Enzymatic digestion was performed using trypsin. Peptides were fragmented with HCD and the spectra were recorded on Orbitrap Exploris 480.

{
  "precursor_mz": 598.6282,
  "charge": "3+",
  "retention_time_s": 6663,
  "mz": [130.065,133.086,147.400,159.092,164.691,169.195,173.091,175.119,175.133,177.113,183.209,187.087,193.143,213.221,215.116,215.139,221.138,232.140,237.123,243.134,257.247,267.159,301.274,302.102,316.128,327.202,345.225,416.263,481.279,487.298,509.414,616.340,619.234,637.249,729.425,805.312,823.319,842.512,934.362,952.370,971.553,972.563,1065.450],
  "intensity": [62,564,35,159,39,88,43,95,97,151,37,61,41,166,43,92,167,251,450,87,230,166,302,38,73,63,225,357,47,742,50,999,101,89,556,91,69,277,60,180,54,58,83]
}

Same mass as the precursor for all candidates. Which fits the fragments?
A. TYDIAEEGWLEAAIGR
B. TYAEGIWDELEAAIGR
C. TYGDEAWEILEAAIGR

Option C. Totals of matched b and y ions: 8 for A, 8 for B and 13 for C.

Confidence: 99%
Peak annotations: immonium W = 159.092 | y1 = 175.119 | y2-NH3 = 215.116 | int(EI-CO) = 215.139 | y2 = 232.140 | a2 = 237.123 | int(EI) = 243.134 | int(WE) = 316.128 | y3 = 345.225 | y4 = 416.263 | y5 = 487.298 | y6 = 616.340 | b6-H2O = 619.234 | b6 = 637.249 | y7 = 729.425 | b7-H2O = 805.312 | b7 = 823.319 | y8 = 842.512 | b8-H2O = 934.362 | b8 = 952.370 | y9 = 971.553 | y9 iso1 = 972.563 | b9 = 1065.450